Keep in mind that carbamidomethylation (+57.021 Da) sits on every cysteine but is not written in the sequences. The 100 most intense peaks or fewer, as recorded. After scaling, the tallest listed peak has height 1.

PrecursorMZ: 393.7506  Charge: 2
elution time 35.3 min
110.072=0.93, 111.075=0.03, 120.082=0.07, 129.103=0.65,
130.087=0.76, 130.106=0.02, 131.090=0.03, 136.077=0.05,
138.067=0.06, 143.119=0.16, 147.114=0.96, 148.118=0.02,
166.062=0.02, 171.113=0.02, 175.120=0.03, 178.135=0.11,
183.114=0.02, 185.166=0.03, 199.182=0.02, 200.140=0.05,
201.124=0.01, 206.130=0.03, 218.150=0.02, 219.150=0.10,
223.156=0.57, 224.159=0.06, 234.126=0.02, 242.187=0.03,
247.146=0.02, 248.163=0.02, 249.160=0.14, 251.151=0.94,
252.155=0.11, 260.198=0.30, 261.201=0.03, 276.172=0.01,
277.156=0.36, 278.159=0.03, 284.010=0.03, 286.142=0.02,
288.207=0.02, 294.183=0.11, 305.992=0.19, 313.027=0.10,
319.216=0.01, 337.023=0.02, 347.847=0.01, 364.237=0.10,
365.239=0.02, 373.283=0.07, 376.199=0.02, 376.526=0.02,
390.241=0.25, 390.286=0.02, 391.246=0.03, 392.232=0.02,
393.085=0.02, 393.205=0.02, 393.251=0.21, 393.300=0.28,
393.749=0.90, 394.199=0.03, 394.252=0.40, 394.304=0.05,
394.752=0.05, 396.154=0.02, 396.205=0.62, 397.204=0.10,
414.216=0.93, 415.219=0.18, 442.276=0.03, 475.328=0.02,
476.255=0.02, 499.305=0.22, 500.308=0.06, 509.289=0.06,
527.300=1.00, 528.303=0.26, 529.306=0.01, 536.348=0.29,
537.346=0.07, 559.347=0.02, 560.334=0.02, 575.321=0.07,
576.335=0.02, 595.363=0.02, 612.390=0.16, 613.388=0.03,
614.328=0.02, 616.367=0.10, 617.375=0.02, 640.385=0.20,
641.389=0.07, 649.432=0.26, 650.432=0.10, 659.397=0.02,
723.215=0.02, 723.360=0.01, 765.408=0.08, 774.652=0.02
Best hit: HLYLIK [85%] / HLYILK [10%]
Theoretical neutral mass: 785.4800 Da
Mass error: +8.5 ppm
Cleavages seen: 5 of 5
Residues the ladder does not order: none
Explained peaks under the best match: y1 +K 147.114, y2 +I 260.198, y3 +L 373.283, y4 +Y 536.348, y5 +L 649.432, b2 +HL 251.151, b3 +Y 414.216, b4 +L 527.300, b5 +I 640.385, y1-H2O 129.103, y1-NH3 130.087, y2-H2O 242.187, b3-H2O 396.205, b4-H2O 509.289, a2 223.156, a4 499.305, a5 612.390, parent++ 393.749, internal LY-CO 249.160, internal LY 277.156, internal LYL 390.241, Imm-H 110.072, Imm-Y 136.077, Imm-H 13C 111.075, y1-H2O 13C 130.106, y1-NH3 13C 131.090, y1 13C 148.118, a2 13C 224.159, b2 13C 252.155, y2 13C 261.201, internal LY 13C 278.159, internal LYL 13C 391.246, parent++ 13C 394.252, parent++ 13C2 394.752, b3 13C 415.219, a4 13C 500.308, b4 13C 528.303, b4 13C2 529.306, y4 13C 537.346, a5 13C 613.388, b5 13C 641.389, y5 13C 650.432

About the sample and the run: Organism: Homo sapiens. Cleaved with trypsin. MS2 fragmentation method: HCD.